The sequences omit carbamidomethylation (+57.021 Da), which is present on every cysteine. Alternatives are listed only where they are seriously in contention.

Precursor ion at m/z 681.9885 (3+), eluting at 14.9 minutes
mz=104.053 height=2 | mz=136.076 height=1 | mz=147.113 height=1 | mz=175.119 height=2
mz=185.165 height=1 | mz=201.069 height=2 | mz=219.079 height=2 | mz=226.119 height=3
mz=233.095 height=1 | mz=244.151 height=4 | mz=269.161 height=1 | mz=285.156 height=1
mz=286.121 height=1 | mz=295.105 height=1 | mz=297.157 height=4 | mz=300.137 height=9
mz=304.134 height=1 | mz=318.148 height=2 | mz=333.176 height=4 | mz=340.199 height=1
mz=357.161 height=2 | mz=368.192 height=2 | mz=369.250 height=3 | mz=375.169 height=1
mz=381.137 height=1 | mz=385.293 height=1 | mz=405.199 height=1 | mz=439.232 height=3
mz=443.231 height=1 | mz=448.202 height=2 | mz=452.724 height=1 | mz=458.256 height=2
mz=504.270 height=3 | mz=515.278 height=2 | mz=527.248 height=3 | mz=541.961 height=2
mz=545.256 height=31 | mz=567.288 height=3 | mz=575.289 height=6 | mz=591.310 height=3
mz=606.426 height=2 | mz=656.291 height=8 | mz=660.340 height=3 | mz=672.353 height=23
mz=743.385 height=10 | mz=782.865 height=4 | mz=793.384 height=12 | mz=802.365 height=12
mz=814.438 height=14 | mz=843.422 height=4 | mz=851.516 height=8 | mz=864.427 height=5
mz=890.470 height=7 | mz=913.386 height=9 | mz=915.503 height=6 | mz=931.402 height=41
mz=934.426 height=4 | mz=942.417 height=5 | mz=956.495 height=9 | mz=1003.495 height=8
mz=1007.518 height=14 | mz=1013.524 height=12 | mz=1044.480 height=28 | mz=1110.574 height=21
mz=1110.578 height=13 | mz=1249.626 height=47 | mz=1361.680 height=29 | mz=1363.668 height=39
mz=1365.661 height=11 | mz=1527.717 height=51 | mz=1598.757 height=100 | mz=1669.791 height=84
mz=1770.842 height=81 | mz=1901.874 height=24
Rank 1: AAMTAAYDTQARPEYASAR
Match confidence: 0.99
PTMs: none
Error: -2.1 ppm
Backbone bonds with an ion: 9 of 18
Protein: methylcrotonoyl-CoA carboxylase (CHLRE_03g181200v5, A0A2K3DXT5)
Position in protein: 551-569
Species: Chlamydomonas reinhardtii
Labelled peaks: y1 +R = 175.119; y5 = 567.288; y7 +PE = 793.384; y11 = 1249.626; y13 +YD = 1527.717; y14 +A = 1598.757; y15 +A = 1669.791; y16 +T = 1770.842; y17 +M = 1901.874; b4 = 375.169; y9-NH3 = 1003.495; b4-H2O = 357.161; int(MT) = 233.095; int(AMT-H2O) = 286.121; int(AMT) = 304.134; M immonium = 104.053; Y immonium = 136.076

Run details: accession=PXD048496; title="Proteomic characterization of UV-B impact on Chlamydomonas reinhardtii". Organism of origin: Chlamydomonas reinhardtii. Sample conditions: material: cells, membrane-enriched pellet; treatment: UV-B; time: 16 h; medium: High Salt Medium. Protease: trypsin. The instrument used was Q Exactive HF.